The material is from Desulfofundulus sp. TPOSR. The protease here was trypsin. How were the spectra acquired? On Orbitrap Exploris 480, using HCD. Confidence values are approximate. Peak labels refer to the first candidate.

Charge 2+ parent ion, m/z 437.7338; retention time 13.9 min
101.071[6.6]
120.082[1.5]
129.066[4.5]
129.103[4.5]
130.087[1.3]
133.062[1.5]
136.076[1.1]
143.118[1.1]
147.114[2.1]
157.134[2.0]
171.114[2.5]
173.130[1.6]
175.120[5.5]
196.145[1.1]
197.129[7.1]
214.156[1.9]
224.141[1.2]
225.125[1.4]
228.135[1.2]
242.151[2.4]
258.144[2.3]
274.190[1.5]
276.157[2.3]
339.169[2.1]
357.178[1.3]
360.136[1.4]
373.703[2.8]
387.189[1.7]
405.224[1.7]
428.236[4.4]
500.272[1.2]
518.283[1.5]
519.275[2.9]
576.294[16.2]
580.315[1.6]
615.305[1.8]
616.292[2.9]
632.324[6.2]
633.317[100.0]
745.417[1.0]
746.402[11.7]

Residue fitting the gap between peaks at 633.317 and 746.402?
It works out to 113.085, which fits leucine or isoleucine (L/I) (residue mass 113.084).

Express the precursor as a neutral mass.
With 1.00728 as the proton mass, (m/z − 1.00728) × 2 = 873.453 Da.

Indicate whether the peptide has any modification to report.
No reportable modification.

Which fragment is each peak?
y1 +K at 147.114, y2 +E at 276.157, y4 +LE at 518.283, y5 +D at 633.317, y6 +L at 746.402, y6(2+) at 373.703, b2 +QL at 242.151, b3 +D at 357.178, y1-18 at 129.103, y1-17 at 130.087, y2-18 at 258.144, y3-18 at 387.189, y4-18 at 500.272, y5-18 at 615.305, y5-17 at 616.292, b2-18 at 224.141, b2-17 at 225.125, b3-18 at 339.169, a1 at 101.071, a2 at 214.156

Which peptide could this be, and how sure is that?
QLDLEEK
Estimated confidence: 98%

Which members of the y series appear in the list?
y1, y2, y4, y5 and y6.

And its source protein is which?
Histidine triad (HIT) family protein (SAMN02745219_00078, A0A1M6AAM8, Desulfofundulus thermosubterraneus), residues 75 to 81.

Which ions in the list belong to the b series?
b2 and b3.